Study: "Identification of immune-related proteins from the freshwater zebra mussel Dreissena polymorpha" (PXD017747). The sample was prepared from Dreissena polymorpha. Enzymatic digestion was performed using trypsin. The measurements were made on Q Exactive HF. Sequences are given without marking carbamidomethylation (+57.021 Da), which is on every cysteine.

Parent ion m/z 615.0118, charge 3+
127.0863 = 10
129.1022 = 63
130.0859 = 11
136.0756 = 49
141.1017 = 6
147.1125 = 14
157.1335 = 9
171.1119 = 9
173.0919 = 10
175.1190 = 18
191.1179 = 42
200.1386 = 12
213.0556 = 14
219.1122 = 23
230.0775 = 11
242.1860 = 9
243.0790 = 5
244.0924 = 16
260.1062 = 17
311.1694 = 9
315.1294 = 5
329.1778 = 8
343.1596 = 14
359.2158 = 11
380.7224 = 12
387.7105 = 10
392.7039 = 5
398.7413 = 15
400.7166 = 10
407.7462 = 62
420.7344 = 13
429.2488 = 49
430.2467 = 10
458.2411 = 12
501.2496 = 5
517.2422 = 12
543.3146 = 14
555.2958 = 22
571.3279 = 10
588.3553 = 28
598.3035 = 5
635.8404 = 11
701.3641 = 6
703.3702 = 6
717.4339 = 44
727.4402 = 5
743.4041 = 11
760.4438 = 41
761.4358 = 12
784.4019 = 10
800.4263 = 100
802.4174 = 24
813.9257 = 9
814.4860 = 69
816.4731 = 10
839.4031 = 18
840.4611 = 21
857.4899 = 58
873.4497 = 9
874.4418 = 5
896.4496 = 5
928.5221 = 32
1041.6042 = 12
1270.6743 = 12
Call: MQKEITALAPPTMK(+43.01)IK
Assignment confidence: 35%
Close rivals: none
Measured neutral mass: 1842.014 Da
Peak annotations: 129.1022 y1-H2O, 130.0859 y1-NH3, 147.1125 y1, 242.1860 y2-H2O, 243.0790 b2-NH3, 260.1062 b2, 380.7224 y6(2+), 392.7039 b7-H2O(2+), 420.7344 y7-NH3(2+), 429.2488 y7(2+), 501.2496 int(PTMK(+43.01)), 517.2422 b4, 571.3279 y15(3+), 598.3035 int(PPTMK(+43.01)), 743.4041 y6-NH3, 760.4438 y6, 784.4019 b7-H2O, 802.4174 b7, 840.4611 y7-NH3, 857.4899 y7, 928.5221 y8, 1041.6042 y9